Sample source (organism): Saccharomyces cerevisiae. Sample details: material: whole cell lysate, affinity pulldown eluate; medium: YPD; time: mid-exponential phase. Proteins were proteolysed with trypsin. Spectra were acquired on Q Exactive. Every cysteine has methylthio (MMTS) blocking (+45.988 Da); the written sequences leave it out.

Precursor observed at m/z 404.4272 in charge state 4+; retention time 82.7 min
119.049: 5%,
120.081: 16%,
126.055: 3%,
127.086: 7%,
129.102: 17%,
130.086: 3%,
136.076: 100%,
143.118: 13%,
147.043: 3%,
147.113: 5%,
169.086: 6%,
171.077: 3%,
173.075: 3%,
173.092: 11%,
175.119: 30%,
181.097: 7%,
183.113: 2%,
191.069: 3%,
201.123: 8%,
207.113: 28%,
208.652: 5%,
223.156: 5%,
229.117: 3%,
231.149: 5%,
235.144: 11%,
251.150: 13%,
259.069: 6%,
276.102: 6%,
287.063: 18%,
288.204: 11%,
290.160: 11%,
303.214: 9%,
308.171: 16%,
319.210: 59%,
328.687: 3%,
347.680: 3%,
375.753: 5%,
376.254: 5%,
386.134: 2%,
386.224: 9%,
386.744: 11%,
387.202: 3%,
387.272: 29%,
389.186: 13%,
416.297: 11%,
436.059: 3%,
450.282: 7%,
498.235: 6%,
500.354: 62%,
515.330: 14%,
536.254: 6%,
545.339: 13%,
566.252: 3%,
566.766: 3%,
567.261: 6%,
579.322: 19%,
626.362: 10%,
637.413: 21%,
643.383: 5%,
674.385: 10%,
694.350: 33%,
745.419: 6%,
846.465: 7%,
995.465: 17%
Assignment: AYVCHCTAEEIKR
Confidence: 99%
Calculated mass: 1613.6823 Da | Mass error: -1.6 ppm | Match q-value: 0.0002 | Source protein: Glutamine--tRNA ligase (GLN4, P13188) | Location: 343-355 | Organism: Saccharomyces cerevisiae | Measured neutral mass: 1613.680 Da | Order not shown by the fragments: A1-C4
Annotated peaks: [(136.076, "imm. Y"), (175.119, "y1"), (207.113, "a2"), (208.652, "y3 2+"), (303.214, "y2"), (328.687, "y5-H2O 2+"), (386.134, "internal-VCH"), (416.297, "y3"), (436.059, "internal-CHC"), (498.235, "y8 2+"), (545.339, "y4"), (566.766, "y9 2+"), (674.385, "y5"), (745.419, "y6"), (846.465, "y7"), (995.465, "y8")]